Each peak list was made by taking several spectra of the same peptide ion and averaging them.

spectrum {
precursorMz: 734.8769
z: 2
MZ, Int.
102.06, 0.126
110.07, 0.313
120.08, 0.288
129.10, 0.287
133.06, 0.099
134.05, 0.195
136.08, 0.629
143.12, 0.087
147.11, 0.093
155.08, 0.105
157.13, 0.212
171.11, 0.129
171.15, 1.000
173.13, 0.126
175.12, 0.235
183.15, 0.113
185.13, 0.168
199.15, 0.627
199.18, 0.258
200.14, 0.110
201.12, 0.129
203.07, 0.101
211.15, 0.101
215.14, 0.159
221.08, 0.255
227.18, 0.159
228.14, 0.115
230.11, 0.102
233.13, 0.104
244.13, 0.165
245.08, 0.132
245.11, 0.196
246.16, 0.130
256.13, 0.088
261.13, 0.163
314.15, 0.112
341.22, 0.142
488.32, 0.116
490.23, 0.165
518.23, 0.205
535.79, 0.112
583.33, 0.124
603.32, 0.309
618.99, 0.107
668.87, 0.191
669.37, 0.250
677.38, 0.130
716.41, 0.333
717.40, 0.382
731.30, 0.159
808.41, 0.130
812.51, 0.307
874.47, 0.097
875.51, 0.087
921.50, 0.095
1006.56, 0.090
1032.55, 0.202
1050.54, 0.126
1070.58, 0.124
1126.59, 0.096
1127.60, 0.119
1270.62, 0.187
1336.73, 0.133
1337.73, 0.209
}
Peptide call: VVANQIIHMLESN(deam)
Match probability: 99%
Other contenders: none found
Modifications: deamidation on N13; Matched intensity: 27%; Cleavages seen: 6 of 12; Taxon: Escherichia coli; Order not shown by the fragments: A3-I7, L10-E11
Peak labels: 134.05 [y1], 221.08 [y2], 731.30 [y6], 1270.62 [y11], 199.15 [b2], 875.51 [b8], 1006.56 [b9], 203.07 [y2-18], 171.15 [a2], 314.15 [int ANQ], 102.06 [E immonium], 110.07 [H immonium]

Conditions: The sample analysed here came from Escherichia coli. Which fragmentation method? HCD.